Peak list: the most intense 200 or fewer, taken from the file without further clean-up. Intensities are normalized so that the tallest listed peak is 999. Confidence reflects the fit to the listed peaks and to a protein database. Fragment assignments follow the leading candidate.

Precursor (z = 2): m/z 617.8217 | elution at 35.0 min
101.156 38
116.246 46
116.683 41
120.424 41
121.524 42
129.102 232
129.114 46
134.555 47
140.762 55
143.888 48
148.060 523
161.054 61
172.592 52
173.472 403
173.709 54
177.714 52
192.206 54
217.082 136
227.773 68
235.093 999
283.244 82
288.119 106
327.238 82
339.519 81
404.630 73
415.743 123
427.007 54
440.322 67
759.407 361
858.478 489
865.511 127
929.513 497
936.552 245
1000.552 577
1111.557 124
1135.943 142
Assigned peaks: y1+ +E 148.060; y2+ +S 235.093; b3+ +KVV 327.238; b4+ +I 440.322; b7+ +GM(ox)D 759.407; b8+ +V 858.478; b9+ +A 929.513; b10+ +A 1000.552; y2-H2O+ 217.082; y3-H2O+ 288.119; b9-CH4SO+ 865.511; b10-CH4SO+ 936.552
Call: KVVIGM(ox)DVAASE (firm, 99%)
PTMs: oxidation on M6 | Formula: C52H91N13O19S | Precursor mass error: +1.1 ppm | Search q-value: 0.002 | Measured neutral mass: 1233.629 Da | Order taken from the database: K1-V3, G5-D7

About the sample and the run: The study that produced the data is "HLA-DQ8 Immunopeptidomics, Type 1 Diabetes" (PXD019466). The analysed material came from Homo sapiens. The sample: material: B lymphoblastoid cells (EBV-transformed), HLA-DQ8 immunopurified peptides; extract: anti-HLA-DQ immunoaffinity, acid elution. The peptides were analyzed without enzymatic digestion. These spectra were measured on Orbitrap Fusion.